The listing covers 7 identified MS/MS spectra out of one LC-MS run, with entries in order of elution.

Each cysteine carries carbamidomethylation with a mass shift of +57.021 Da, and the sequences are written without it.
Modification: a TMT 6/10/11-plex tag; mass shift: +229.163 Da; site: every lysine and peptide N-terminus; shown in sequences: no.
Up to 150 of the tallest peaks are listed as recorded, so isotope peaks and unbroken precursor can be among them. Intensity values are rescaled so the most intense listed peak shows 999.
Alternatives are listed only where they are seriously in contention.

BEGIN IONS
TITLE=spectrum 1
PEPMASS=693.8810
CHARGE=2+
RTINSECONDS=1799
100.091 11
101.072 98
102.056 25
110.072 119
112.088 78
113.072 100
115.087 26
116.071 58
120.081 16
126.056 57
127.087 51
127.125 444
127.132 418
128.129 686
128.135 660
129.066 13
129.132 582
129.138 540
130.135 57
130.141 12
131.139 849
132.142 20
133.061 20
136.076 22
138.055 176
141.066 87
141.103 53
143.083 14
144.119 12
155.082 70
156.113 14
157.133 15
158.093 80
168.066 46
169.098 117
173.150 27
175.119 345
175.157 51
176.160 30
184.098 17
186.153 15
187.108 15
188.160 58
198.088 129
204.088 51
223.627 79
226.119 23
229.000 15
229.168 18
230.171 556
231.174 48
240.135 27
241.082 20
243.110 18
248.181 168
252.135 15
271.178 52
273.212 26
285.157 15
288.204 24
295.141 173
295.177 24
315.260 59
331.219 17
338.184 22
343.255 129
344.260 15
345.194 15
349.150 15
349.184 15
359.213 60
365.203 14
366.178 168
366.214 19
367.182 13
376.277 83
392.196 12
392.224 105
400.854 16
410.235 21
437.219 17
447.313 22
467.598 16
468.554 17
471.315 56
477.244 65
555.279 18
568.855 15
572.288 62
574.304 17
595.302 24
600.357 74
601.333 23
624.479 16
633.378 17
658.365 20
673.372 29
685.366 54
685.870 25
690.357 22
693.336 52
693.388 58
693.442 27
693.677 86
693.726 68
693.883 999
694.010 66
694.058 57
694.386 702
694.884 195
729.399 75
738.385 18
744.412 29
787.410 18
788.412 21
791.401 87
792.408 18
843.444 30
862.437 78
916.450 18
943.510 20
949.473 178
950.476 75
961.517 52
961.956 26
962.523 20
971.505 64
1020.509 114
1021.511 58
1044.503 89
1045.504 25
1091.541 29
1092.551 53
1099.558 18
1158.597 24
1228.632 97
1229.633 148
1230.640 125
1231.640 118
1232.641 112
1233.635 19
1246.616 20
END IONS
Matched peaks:
mz,ion
175.119,y1
288.204,y2
658.365,y5
787.410,y6
916.450,y7
1044.503,y8
343.255,b1
471.315,b2
600.357,b3
729.399,b4
843.444,b5
971.505,b6
1099.558,b7
158.093,y1-NH3
271.178,y2-NH3
315.260,a1
943.510,a6
685.366,precursor-NH3(2+)
693.883,precursor(2+)
101.072,immonium Q
102.056,immonium E
112.088,immonium R-NH3
230.171,tag ion
127.125,reporter
127.132,reporter
128.129,reporter
128.135,reporter
129.132,reporter
129.138,reporter
130.135,reporter
130.141,reporter
131.139,reporter
132.142,reporter M+1
231.174,tag ion M+1
344.260,b1 M+1
685.870,precursor-NH3(2+) M+1
694.386,precursor(2+) M+1
694.884,precursor(2+) M+2
1045.504,y8 M+1
Possible sequences:
1. LQEENQQLR: 0.99
Mass error: +0.6 ppm
Observed mass: 1385.747 Da
Order taken from the database: none

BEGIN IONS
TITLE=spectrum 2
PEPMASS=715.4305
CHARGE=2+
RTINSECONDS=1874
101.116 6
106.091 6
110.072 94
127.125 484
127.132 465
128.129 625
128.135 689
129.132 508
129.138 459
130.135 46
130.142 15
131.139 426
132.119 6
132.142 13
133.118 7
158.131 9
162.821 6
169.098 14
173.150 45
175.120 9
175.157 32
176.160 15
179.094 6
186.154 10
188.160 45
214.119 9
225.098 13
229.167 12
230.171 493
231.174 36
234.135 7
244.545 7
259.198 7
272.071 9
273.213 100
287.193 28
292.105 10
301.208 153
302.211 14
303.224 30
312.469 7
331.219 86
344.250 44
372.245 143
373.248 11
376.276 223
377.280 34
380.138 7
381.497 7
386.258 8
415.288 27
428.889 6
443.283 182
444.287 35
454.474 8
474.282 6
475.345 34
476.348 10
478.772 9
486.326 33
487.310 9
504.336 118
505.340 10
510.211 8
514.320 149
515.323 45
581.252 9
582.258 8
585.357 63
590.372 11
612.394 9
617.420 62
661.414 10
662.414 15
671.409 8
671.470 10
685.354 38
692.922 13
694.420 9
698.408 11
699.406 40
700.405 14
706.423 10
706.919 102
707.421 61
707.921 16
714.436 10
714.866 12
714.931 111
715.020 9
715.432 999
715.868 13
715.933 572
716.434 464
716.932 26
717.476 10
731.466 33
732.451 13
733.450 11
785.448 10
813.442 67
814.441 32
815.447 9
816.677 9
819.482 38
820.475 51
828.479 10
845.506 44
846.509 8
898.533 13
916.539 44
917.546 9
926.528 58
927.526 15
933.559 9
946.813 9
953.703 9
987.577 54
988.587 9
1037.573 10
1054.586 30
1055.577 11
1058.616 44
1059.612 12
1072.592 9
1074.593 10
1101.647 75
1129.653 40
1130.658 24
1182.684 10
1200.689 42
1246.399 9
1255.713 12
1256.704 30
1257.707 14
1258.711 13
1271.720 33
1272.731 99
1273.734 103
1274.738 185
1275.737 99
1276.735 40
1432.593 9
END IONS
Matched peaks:
mz,ion
376.276,y1
504.336,y2
617.420,y3
731.466,y4
845.506,y5
916.539,y6
987.577,y7
1058.616,y8
1129.653,y9
301.208,b1
372.245,b2
443.283,b3
514.320,b4
585.357,b5
699.406,b6
813.442,b7
926.528,b8
1054.586,b9
486.326,y2-H2O
487.310,y2-NH3
828.479,y5-NH3
273.213,a1
344.250,a2
415.288,a3
671.409,a6
785.448,a7
898.533,a8
706.423,precursor-H2O(2+)
706.919,precursor-NH3(2+)
715.432,precursor(2+)
214.119,int. AAA
230.171,tag ion
127.125,reporter
127.132,reporter
128.129,reporter
128.135,reporter
129.132,reporter
129.138,reporter
130.135,reporter
130.142,reporter
131.139,reporter
132.142,reporter M+1
231.174,tag ion M+1
302.211,b1 M+1
373.248,b2 M+1
377.280,y1 M+1
444.287,b3 M+1
505.340,y2 M+1
515.323,b4 M+1
700.405,b6 M+1
707.421,precursor-NH3(2+) M+1
707.921,precursor-NH3(2+) M+2
715.933,precursor(2+) M+1
716.434,precursor(2+) M+2
716.932,precursor(2+) M+3
814.441,b7 M+1
815.447,b7 M+2
846.509,y5 M+1
917.546,y6 M+1
927.526,b8 M+1
988.587,y7 M+1
1059.612,y8 M+1
1130.658,y9 M+1
Possible sequences:
1. AAAAANNLQK: 0.99
Mass error: +0.7 ppm
Observed mass: 1428.846 Da
Order taken from the database: none

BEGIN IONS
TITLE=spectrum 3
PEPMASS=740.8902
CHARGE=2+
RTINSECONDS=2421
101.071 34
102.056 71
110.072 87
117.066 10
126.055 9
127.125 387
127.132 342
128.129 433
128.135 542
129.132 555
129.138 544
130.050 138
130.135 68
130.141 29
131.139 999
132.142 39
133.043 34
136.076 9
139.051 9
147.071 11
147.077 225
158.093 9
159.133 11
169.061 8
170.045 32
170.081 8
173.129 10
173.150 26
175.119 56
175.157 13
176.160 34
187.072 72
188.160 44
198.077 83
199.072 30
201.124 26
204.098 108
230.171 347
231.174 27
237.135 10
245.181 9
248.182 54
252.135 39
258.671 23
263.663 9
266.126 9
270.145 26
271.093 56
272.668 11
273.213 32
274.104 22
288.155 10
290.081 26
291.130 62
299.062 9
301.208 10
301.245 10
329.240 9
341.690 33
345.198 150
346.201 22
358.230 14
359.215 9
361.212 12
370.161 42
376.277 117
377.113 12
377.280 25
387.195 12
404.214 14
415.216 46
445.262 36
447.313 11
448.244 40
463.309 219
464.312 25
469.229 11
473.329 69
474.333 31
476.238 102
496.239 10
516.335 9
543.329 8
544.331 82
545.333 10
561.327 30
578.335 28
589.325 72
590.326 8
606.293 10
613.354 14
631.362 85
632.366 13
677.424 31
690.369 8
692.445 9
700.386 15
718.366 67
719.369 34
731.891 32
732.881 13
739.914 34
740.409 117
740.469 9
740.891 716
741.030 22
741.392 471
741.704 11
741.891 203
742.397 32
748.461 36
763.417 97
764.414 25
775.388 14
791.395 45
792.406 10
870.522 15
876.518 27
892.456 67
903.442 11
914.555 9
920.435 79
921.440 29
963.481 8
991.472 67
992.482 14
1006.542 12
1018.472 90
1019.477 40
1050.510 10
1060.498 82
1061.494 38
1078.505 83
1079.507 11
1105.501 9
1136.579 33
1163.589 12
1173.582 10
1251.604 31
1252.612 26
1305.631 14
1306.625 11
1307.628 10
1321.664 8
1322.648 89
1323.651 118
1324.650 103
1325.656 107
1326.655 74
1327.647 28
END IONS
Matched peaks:
mz,ion
376.277,y1
463.309,y2
578.335,y3
763.417,y5
892.456,y6
1136.579,y8
345.198,b1
476.238,b2
589.325,b3
718.366,b4
775.388,b5
903.442,b6
1018.472,b7
1105.501,b8
448.244,a2
561.327,a3
690.369,a4
731.891,precursor-H2O(2+)
740.891,precursor(2+)
101.071,immonium Q
102.056,immonium E
230.171,tag ion
127.125,reporter
127.132,reporter
128.129,reporter
128.135,reporter
129.132,reporter
129.138,reporter
130.135,reporter
130.141,reporter
131.139,reporter
132.142,reporter M+1
231.174,tag ion M+1
346.201,b1 M+1
377.280,y1 M+1
464.312,y2 M+1
590.326,b3 M+1
719.369,b4 M+1
741.392,precursor(2+) M+1
741.891,precursor(2+) M+2
742.397,precursor(2+) M+3
764.414,y5 M+1
1019.477,b7 M+1
Possible sequences:
1. DMLEGQDSK: 0.99
Mass error: +0.9 ppm
Observed mass: 1479.766 Da
Order taken from the database: none

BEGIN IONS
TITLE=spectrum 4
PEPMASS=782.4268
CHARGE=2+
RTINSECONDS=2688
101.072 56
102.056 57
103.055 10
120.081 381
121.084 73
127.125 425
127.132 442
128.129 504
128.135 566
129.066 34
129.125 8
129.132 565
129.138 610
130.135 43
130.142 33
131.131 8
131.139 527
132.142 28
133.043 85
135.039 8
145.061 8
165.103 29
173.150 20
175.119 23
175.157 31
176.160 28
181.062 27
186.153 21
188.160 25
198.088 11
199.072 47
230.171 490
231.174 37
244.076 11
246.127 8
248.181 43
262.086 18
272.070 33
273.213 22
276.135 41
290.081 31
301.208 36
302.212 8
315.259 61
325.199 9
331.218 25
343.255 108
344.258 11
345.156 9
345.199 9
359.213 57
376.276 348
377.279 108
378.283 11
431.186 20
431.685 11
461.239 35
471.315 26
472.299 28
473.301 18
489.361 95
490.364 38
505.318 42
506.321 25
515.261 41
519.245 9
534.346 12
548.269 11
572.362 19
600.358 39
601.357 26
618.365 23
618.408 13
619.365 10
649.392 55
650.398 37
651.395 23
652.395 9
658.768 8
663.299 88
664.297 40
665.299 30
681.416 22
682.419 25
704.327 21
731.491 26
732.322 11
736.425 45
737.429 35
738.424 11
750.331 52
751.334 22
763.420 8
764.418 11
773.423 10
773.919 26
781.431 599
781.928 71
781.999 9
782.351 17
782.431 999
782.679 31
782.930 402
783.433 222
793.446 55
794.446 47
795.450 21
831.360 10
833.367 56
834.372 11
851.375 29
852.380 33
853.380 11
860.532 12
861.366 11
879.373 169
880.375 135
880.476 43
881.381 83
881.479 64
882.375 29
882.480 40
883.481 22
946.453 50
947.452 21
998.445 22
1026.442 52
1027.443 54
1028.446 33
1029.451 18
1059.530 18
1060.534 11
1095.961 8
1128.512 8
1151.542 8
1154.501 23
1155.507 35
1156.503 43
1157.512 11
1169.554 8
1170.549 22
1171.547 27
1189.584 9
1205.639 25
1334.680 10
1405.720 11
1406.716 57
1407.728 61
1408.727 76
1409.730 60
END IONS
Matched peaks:
mz,ion
376.276,y1
505.318,y2
618.408,y3
731.491,y4
860.532,y5
1205.639,y8
359.213,b1
519.245,b2
704.327,b4
833.367,b5
946.453,b6
1059.530,b7
1171.547,b8-NH3
331.218,a1
548.269,a3
773.423,precursor-H2O(2+)
773.919,precursor-NH3(2+)
782.431,precursor(2+)
101.072,immonium Q
102.056,immonium E
133.043,immonium C(cam)
230.171,tag ion
127.125,reporter
127.132,reporter
128.129,reporter
128.135,reporter
129.125,reporter
129.132,reporter
129.138,reporter
130.135,reporter
130.142,reporter
131.131,reporter
131.139,reporter
132.142,reporter M+1
231.174,tag ion M+1
377.279,y1 M+1
378.283,y1 M+2
506.321,y2 M+1
782.930,precursor(2+) M+1
783.433,precursor(2+) M+2
834.372,b5 M+1
947.452,b6 M+1
1060.534,b7 M+1
Possible sequences:
1. ECGQELIEK: 0.99
Mass error: +0.7 ppm
Observed mass: 1562.839 Da
Order taken from the database: G3-Q4

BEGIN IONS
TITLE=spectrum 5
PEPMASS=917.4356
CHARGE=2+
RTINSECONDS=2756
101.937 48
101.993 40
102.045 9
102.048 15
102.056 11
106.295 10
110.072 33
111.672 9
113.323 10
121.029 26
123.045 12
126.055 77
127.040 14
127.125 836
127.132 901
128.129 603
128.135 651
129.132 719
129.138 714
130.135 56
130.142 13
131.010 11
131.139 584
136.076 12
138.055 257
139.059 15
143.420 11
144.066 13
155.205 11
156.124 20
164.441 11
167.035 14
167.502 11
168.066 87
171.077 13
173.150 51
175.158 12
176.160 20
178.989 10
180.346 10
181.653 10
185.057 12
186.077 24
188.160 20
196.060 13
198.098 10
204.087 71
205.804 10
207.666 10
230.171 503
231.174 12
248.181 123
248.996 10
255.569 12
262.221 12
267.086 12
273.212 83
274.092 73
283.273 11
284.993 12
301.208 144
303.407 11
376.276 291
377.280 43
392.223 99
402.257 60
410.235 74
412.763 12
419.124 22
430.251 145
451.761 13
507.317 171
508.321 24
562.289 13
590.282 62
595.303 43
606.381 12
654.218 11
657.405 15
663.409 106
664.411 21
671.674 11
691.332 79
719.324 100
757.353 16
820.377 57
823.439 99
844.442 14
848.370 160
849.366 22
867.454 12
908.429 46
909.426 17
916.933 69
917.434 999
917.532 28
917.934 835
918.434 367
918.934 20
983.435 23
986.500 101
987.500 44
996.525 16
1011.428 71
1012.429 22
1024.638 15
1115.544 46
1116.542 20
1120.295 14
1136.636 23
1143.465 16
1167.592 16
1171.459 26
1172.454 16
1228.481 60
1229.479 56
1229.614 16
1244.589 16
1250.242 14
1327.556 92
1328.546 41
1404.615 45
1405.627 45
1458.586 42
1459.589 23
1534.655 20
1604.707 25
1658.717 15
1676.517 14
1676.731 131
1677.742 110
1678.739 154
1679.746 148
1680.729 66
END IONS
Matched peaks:
mz,ion
376.276,y1
507.317,y2
606.381,y3
663.409,y4
823.439,y5
986.500,y6
1115.544,y7
1244.589,y8
1404.615,y9
301.208,b1
430.251,b2
590.282,b3
719.324,b4
848.370,b5
1011.428,b6
1171.459,b7
1228.481,b8
1327.556,b9
1458.586,b10
273.212,a1
402.257,a2
562.289,a3
691.332,a4
820.377,a5
983.435,a6
1143.465,a7
908.429,precursor-H2O(2+)
917.434,precursor(2+)
419.124,int. ECE
102.056,immonium E
136.076,immonium Y
230.171,tag ion
127.125,reporter
127.132,reporter
128.129,reporter
128.135,reporter
129.132,reporter
129.138,reporter
130.135,reporter
130.142,reporter
131.139,reporter
231.174,tag ion M+1
377.280,y1 M+1
508.321,y2 M+1
664.411,y4 M+1
849.366,b5 M+1
917.934,precursor(2+) M+1
918.434,precursor(2+) M+2
918.934,precursor(2+) M+3
987.500,y6 M+1
1012.429,b6 M+1
1116.542,y7 M+1
1172.454,b7 M+1
1229.479,b8 M+1
1405.627,y9 M+1
1459.589,b10 M+1
Possible sequences:
1. AECEEYCGVMK: 0.99
Mass error: +2.9 ppm
Observed mass: 1832.857 Da
Order taken from the database: none

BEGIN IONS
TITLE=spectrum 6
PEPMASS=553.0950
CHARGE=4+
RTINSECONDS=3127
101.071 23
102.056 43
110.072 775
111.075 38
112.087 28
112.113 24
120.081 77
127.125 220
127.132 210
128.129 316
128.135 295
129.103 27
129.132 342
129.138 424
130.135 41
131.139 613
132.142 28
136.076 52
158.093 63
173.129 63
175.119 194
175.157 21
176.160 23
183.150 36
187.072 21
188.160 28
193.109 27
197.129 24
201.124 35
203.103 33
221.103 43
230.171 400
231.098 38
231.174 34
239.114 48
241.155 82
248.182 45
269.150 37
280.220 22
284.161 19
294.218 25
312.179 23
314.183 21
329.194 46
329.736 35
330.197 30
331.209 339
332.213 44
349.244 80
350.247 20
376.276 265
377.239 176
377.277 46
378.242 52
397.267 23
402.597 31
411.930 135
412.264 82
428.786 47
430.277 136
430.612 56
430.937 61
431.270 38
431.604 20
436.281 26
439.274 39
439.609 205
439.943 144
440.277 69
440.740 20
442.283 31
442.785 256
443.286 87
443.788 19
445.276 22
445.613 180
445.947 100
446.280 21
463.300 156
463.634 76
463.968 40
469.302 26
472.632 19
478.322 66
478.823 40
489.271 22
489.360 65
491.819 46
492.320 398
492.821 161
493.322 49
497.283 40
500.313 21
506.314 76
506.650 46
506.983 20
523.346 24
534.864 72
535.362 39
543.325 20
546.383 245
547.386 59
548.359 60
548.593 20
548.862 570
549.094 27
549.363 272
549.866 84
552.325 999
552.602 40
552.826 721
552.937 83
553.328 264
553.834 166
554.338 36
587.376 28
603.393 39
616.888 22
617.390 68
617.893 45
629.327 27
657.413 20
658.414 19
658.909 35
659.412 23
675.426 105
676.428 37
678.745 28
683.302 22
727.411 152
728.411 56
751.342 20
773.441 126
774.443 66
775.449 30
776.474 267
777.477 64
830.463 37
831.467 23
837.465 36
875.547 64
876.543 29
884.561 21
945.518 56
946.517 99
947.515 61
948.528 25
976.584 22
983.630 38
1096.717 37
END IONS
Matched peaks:
mz,ion
376.276,y1
489.360,y2
546.383,y3
675.426,y4
776.474,y5
875.547,y6
976.584,y7
294.218,b1(2+)
329.736,b2(2+)
884.561,b4
442.785,b4(2+)
983.630,b5
492.320,b5(2+)
1096.717,b6
548.862,b6(2+)
617.390,b7(2+)
411.930,b7(3+)
445.613,b8(3+)
657.413,y4-H2O
658.909,b8-H2O(2+)
548.593,precursor-H2O(4+)
173.129,int. TV-CO
187.072,int. EG
201.124,int. TV
203.103,int. TE-CO
221.103,int. HT-H2O
231.098,int. TE
239.114,int. HT
102.056,immonium E
110.072,immonium H
230.171,tag ion
127.125,reporter
127.132,reporter
128.129,reporter
128.135,reporter
129.132,reporter
129.138,reporter
130.135,reporter
131.139,reporter
111.075,immonium H M+1
132.142,reporter M+1
231.174,tag ion M+1
377.277,y1 M+1
412.264,b7(3+) M+1
443.286,b4(2+) M+1
443.788,b4(2+) M+2
445.947,b8(3+) M+1
446.280,b8(3+) M+2
492.821,b5(2+) M+1
493.322,b5(2+) M+2
547.386,y3 M+1
549.363,b6(2+) M+1
549.866,b6(2+) M+2
617.893,b7(2+) M+1
659.412,b8-H2O(2+) M+1
676.428,y4 M+1
777.477,y5 M+1
876.543,y6 M+1
Possible sequences:
1. KAPEVIHTVTEGLK: 0.99
Mass error: +2.6 ppm
Observed mass: 2208.351 Da
Order taken from the database: P3-E4

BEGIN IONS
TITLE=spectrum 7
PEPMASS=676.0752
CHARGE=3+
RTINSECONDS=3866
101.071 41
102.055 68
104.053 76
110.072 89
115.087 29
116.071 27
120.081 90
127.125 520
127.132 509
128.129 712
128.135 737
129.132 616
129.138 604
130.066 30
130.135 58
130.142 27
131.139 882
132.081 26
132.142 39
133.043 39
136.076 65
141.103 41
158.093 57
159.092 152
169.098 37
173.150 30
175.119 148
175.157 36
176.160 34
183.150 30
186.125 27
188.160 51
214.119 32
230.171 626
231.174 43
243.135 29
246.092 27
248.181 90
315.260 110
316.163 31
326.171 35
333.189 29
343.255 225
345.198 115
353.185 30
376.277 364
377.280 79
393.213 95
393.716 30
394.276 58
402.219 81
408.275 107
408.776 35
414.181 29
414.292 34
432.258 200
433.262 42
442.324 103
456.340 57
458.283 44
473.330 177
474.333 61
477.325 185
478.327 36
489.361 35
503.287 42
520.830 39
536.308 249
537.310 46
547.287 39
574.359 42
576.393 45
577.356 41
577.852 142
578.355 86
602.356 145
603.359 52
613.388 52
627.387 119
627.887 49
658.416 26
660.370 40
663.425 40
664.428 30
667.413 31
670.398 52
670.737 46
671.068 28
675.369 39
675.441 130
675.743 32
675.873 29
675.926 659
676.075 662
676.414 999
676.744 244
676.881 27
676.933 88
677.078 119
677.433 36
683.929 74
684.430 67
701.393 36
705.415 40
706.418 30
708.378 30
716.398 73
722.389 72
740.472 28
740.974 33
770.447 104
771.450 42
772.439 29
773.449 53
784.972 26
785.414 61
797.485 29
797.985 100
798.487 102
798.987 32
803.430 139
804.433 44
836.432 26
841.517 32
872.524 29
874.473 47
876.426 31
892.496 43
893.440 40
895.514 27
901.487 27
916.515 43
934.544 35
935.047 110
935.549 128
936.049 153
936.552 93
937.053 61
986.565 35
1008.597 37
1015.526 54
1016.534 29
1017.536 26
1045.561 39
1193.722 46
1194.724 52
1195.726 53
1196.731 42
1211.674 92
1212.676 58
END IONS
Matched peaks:
mz,ion
175.119,y1
333.189,y3
432.258,y4
547.287,y5
660.370,y6
773.449,y7
872.524,y8
986.565,y9
1211.674,y11
784.972,y12(2+)
841.517,y13(2+)
345.198,b1
458.283,b2
408.275,b3(2+)
520.830,b5(2+)
577.852,b6(2+)
627.387,b7(2+)
683.929,b8(2+)
740.472,b9(2+)
797.985,b10(2+)
158.093,y1-NH3
316.163,y3-NH3
670.398,precursor-NH3(3+)
676.075,precursor(3+)
101.071,immonium Q
230.171,tag ion
127.125,reporter
127.132,reporter
128.129,reporter
128.135,reporter
129.132,reporter
129.138,reporter
130.135,reporter
130.142,reporter
131.139,reporter
132.142,reporter M+1
231.174,tag ion M+1
408.776,b3(2+) M+1
433.262,y4 M+1
578.355,b6(2+) M+1
627.887,b7(2+) M+1
670.737,precursor-NH3(3+) M+1
671.068,precursor-NH3(3+) M+2
676.414,precursor(3+) M+1
676.744,precursor(3+) M+2
677.078,precursor(3+) M+3
684.430,b8(2+) M+1
740.974,b9(2+) M+1
798.487,b10(2+) M+1
798.987,b10(2+) M+2
1212.676,y11 M+1
Possible sequences:
1. DLKPQNVLIDVTGR: 0.99
Mass error: +2.4 ppm
Observed mass: 2025.204 Da
Order taken from the database: P4-Q5, T12-G13

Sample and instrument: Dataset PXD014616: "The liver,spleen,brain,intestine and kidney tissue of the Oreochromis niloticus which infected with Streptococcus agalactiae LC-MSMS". The sample comes from Oreochromis niloticus niloticus. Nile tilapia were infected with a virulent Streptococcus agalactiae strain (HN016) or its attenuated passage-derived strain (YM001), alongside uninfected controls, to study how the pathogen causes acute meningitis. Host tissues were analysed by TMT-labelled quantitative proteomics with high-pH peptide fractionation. Tissue lysis in urea/SDS, reduction, alkylation, trypsin digestion, TMT labelling, pooling, high-pH reversed-phase fractionation, then nanoLC C18 with Q Exactive MS/MS (m/z 350-1300). Digest: trypsin. Acquisition details: instrument Q Exactive, fragmentation HCD.